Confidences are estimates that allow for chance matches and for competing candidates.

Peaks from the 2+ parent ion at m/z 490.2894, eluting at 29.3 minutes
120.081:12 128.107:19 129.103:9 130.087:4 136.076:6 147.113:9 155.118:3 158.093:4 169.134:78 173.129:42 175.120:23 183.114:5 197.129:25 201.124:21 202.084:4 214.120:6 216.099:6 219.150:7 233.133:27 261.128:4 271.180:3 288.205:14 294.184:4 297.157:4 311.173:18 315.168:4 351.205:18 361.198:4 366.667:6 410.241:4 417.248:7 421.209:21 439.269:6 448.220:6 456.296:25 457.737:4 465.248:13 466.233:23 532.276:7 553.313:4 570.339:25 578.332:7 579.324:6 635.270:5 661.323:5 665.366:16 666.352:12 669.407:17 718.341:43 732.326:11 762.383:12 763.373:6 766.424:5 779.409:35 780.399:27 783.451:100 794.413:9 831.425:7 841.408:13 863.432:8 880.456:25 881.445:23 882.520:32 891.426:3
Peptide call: PVNVNPAIR 0.99
Molecular formula: C43H74N14O12
Theoretical neutral mass: 978.5611 Da
Explained intensity: 40%
Bond coverage: 7 of 8
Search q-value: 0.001
Measured neutral mass: 978.564 Da
Peak annotations: 158.09 [y1-17] | 169.13 [a2] | 175.12 [y1] | 197.13 [b2] | 271.18 [y2-17] | 288.21 [y2] | 311.17 [b3] | 410.24 [b4] | 439.27 [y4-17] | 456.30 [y4] | 553.31 [y5-17] | 570.34 [y5] | 669.41 [y6] | 766.42 [y7-17] | 783.45 [y7] | 882.52 [y8]

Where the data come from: Experimental condition: organism: Colpophyllia natans; material: coral nubbin (tissue with skeleton). The protein sample was treated with trypsin for digestion. Spectrometer: Orbitrap Fusion Lumos.